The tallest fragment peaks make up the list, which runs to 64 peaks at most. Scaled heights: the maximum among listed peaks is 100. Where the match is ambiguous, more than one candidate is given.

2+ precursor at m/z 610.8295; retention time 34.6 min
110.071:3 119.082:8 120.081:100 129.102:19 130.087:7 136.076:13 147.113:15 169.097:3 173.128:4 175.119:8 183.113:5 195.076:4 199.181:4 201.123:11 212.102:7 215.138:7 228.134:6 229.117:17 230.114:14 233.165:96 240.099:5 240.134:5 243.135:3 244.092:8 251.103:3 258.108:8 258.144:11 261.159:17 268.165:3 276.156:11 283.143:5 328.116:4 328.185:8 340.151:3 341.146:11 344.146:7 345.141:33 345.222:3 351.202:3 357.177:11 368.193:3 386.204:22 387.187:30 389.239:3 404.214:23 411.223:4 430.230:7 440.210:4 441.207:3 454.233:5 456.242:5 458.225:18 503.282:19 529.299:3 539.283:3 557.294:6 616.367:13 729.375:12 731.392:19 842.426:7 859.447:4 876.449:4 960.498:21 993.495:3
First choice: FITQDLVQEK
Chance of being right: 99%
Modified residues: none
Elemental formula: C55H89N13O18
Cleavages seen: 8 of 9
Precursor neutral mass: 1219.644 Da
Stretches of unproven order: F1-I2
Matched peaks: immonium F = 120.08, a2 = 233.17, internal TQD = 345.14, y3-NH3 = 387.19, y3 = 404.21, y3-H2O = 386.20, y8 = 960.50, y1-H2O = 129.10, y6 = 731.39, y4 = 503.28, internal ITQD = 458.23, b2 = 261.16, y1 = 147.11, internal TQ = 230.11, y5 = 616.37, y2-H2O = 258.14, y2 = 276.16, internal QDL = 357.18, internal QE = 258.11, internal DLV = 328.19, internal QD = 244.09, y1-NH3 = 130.09, internal TQ-H2O = 212.10, y7-NH3 = 842.43, y7^2 = 430.23, internal IT = 215.14, internal VQ = 228.13, internal QE-H2O = 240.10, internal QDLV = 456.24, y7 = 859.45
Likely co-fragmented peptide: IDDFPNELEK [z=2] - b2 = 229.12, b3 = 344.15, y3 = 389.24, y6 = 729.38, y7 = 876.45

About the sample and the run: Sample conditions: run type: standard. Spectra were acquired by HCD fragmentation. Material: synthetic peptides.